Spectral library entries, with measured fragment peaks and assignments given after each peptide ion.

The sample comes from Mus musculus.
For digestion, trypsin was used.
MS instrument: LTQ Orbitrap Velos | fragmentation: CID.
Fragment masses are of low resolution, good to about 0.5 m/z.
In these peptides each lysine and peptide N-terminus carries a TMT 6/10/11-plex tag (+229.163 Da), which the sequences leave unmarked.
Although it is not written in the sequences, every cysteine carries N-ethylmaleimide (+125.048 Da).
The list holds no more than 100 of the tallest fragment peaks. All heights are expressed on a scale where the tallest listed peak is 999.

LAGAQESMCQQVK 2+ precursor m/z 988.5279
315.19;25 "a1"
343.28;84 "b1"
376.28;159 "y1"
414.33;70 "b2"
471.34;66 "b3"
475.34;78 "y2"
514.34;24 "a4"
542.43;77 "b4"
559.46;36
576.31;290
577.34;43
586.35;64 "y3-NH3"
603.46;58 "y3"
670.42;137 "b5"
714.44;24 "y4-NH3"
731.45;40 "y4"
762.32;200
763.37;37
771.41;23 "a6"
799.46;203 "b6"
800.61;44 "b6 isotope"
829.40;25
847.42;80
848.47;33
857.54;42
868.43;23 "b7-H2O"
874.38;62
875.38;999
876.36;187
877.00;33
886.49;89 "b7"
909.12;61
910.15;62
911.22;54
917.85;22
924.50;155
925.39;41
940.61;22
943.44;48
944.50;44
945.50;138
946.55;40
952.46;34
956.60;53
957.55;25
958.75;38
959.47;104 "y5"
960.50;246
961.52;69
965.73;36
966.48;23
967.38;66
968.38;30
969.39;45
970.46;88
971.51;187
972.70;38
979.79;185 "p-H2O 2+"
980.52;27
999.45;35 "b8-H2O"
1000.42;23
1017.48;61 "b8"
1090.53;68 "y6"
1177.56;309 "y7"
1178.55;74 "y7 isotope"
1179.49;25
1245.55;63 "b9"
1288.66;29 "y8-H2O"
1306.59;177 "y8"
1307.57;41 "y8 isotope"
1308.59;20
1373.66;87 "b10"
1374.59;27 "b10 isotope"
1434.57;123 "y9"
1435.66;41 "y9 isotope"
1436.62;21
1501.60;117 "b11"
1502.68;37 "b11 isotope"
1505.70;42 "y10"
1506.53;24 "y10 isotope"
1562.65;195 "y11"
1563.82;36 "y11 isotope"
1600.66;161 "b12"
1601.72;26 "b12 isotope"
1602.77;27
1618.77;30
1633.72;220 "y12"
1634.74;42 "y12 isotope"
1635.72;40
1746.76;65
1747.73;22
1800.75;21
1803.84;25
1817.71;59
1818.78;126
1819.80;107
1820.78;129
1821.79;126
1822.82;48
1823.93;31
Confidence in the match: high, 99%

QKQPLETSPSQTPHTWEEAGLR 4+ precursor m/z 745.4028
235.20;76
358.27;69
416.27;227 "y4"
422.34;316 "b3 2+"
513.51;103
527.41;332 "b5 2+"
541.03;118
545.26;174 "y5"
549.86;122 "y9 2+"
583.59;70
589.27;254
589.88;330
591.97;451 "b6 2+"
595.50;234
598.49;429 "y10 2+"
636.44;79
642.31;156
642.97;170
644.27;95
648.99;73 "y11 2+"
658.40;105
664.21;132
667.64;175
673.52;309 "b14 3+"
674.28;142
675.42;92
676.79;252
677.40;171
685.87;620 "b8 2+"
686.49;445
692.17;190
694.98;73
697.96;162
701.36;253
707.24;360 "b15 3+"
713.28;197
717.29;192
724.82;344
725.78;118
727.71;88
730.34;385
731.26;90
732.19;207
734.63;368 "b9 2+"
736.66;888
737.36;161
763.28;82
769.09;183
778.04;212 "b10 2+"
786.67;80
796.05;146
797.62;78
804.61;162
805.59;190
806.56;134
812.24;253
813.00;65
828.01;81
829.26;68
833.10;160
834.12;111
842.16;418 "b11 2+"
843.11;220
848.37;72 "y15 2+"
849.23;275
855.31;542 "b18 3+"
860.40;315 "y7"
861.43;209 "y7 isotope"
862.38;82
868.61;69
870.54;414
871.31;169
873.19;68
874.71;122 "y21 3+"
878.90;141
879.87;81
883.73;367
884.77;72
892.70;999 "b12 2+"
893.63;203
898.18;258
899.63;109
930.46;75
936.02;190
936.66;101
941.28;363 "b13 2+"
942.26;476
943.33;214
954.61;91
961.35;525 "y8"
962.44;298 "y8 isotope"
963.55;123
1059.72;89
1068.79;165 "y19 2+"
1098.41;142 "y9"
1099.55;78 "y9 isotope"
1177.44;83
1178.56;69
1195.59;275 "y10"
1196.55;270
Confidence in the match: high, 99%